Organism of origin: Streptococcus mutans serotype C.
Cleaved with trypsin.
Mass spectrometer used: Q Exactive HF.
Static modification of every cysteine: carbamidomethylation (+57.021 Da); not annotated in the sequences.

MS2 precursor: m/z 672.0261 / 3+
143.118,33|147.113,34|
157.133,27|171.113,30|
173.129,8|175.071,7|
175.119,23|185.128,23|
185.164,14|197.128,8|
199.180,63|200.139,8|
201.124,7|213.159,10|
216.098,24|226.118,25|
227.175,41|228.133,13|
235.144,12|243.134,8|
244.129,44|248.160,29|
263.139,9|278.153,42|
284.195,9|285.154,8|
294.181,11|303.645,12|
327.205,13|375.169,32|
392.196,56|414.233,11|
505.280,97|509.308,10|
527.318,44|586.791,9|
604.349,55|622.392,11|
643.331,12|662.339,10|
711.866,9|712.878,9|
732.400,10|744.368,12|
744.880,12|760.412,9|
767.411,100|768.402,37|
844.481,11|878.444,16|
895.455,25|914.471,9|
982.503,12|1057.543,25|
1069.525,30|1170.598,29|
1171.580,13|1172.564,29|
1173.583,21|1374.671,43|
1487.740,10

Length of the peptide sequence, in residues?
Peptide length = 18 residues.

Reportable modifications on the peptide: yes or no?
No, nothing to report.

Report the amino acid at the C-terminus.
Lysine, K.

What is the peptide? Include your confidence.
#1 IGIDKIGFTSSQYVLNMK (confident)

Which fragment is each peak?
147.113 (y(1) +K); 278.153 (y(2) +M); 392.196 (y(3) +N); 505.280 (y(4) +L); 604.349 (y(5) +V); 767.411 (y(6) +Y); 982.503 (y(8) +SQ); 1069.525 (y(9) +S); 1374.671 (y(12) +GFT); 171.113 (b(2) +IG); 284.195 (b(3) +I); 527.318 (b(5) +DK); 375.169 (y(3)-17); 878.444 (y(7)-17); 509.308 (b(5)-18); 622.392 (b(6)-18); 414.233 (b(8)-17(2+)); 143.118 (a(2)); 175.071 (internal-SS); 185.164 (internal-VL-28); 200.139 (internal-LN-28); 213.159 (internal-VL); 216.098 (internal-SQ); 228.133 (internal-LN); 235.144 (internal-YV-28); 244.129 (internal-DK); 263.139 (internal-YV); 327.205 (internal-VLN)

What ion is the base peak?
The ion y(6) gives the peak at m/z 767.411; it corresponds to the last 6 residues (YVLNMK), charge 1+.

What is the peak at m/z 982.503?
m/z 982.503 is y(8): the last 8 residues (SQYVLNMK), charge 1+.